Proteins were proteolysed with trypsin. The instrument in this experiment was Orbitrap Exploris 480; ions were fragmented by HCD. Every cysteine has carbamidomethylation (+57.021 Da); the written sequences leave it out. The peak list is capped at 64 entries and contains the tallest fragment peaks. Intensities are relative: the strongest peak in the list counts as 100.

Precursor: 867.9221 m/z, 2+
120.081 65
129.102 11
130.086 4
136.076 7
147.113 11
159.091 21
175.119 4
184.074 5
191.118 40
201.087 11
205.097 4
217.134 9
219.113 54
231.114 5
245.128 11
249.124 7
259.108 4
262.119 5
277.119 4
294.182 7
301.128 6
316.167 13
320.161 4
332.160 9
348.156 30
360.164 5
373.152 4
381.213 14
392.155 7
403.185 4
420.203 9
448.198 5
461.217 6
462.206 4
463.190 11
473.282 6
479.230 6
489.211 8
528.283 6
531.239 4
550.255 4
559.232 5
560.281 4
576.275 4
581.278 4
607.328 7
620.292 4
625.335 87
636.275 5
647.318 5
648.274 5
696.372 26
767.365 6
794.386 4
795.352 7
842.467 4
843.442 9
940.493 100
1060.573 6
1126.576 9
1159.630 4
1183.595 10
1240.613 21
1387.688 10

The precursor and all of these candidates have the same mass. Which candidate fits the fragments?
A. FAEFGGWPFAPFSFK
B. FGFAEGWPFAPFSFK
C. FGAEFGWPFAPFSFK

A
The b and y ion matches total 16 for A, 13 for B and 13 for C.

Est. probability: 0.99
Peak identities:
940.493: y8
625.335: y5
120.081: imm. F
219.113: b2
191.118: a2
348.156: b3
696.372: y6
159.091: imm. W
1240.613: y11
381.213: y3
316.167: int. PFA
129.102: y1-H2O
201.087: int. AE
147.113: y1
245.128: int. PF
1183.595: y10
1387.688: y12
1126.576: y9
332.160: int. PFS
217.134: int. PF-CO
843.442: y7
294.182: y2
249.124: int. EF-CO
795.352: b7
607.328: y5-H2O
528.283: y4
301.128: int. GGW
479.230: int. PFSF
262.119: int. FGG
647.318: int. PFAPFS
448.198: int. FGGW
259.108: int. EF-H2O
130.086: y1-NH3
205.097: int. FG
794.386: y14 2+
277.119: int. EF
320.161: a3